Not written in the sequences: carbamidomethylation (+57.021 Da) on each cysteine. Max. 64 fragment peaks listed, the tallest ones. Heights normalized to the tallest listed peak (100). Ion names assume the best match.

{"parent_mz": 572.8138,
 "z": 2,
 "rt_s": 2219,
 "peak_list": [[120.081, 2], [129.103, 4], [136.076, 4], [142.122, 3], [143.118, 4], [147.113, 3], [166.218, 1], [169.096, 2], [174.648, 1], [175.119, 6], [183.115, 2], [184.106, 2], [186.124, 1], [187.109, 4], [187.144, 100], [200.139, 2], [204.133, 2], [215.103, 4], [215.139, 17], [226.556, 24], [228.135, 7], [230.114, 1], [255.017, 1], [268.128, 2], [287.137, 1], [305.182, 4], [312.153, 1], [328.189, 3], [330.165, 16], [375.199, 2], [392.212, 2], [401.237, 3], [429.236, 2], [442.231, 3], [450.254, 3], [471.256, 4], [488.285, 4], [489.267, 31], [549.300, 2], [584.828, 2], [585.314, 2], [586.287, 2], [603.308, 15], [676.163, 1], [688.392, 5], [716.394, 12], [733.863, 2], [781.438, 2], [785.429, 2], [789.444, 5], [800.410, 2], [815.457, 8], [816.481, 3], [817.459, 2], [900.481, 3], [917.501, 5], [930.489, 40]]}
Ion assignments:
mz,ion
147.113,y1+ +K
204.133,y2+ +G
305.182,y3+ +T
392.212,y4+ +S
489.267,y5+ +P
603.308,y6+ +N
716.394,y7+ +I
815.457,y8+ +V
930.489,y9+ +D
215.139,b2+ +TI
330.165,b3+ +D
429.236,b4+ +V
129.103,y1-H2O+
186.124,y2-H2O+
187.109,y2-NH3+
471.256,y5-H2O+
586.287,y6-NH3+
312.153,b3-H2O+
187.144,a2+
401.237,a4+
200.139,internal-IN-CO
215.103,internal-DV
228.135,internal-IN
328.189,internal-IDV
442.231,internal-DVIN
Proposed peptides:
* TIDVINPSTGK: 99%
PTMs: none; Molecular formula: C49H85N13O18; Explained intensity: 74%; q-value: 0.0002; Stretches of unproven order: T1-I2

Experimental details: Sample from Fomitopsis pinicola. Peptides were produced with trypsin as the protease. Acquisition instrument: Orbitrap Exploris 480.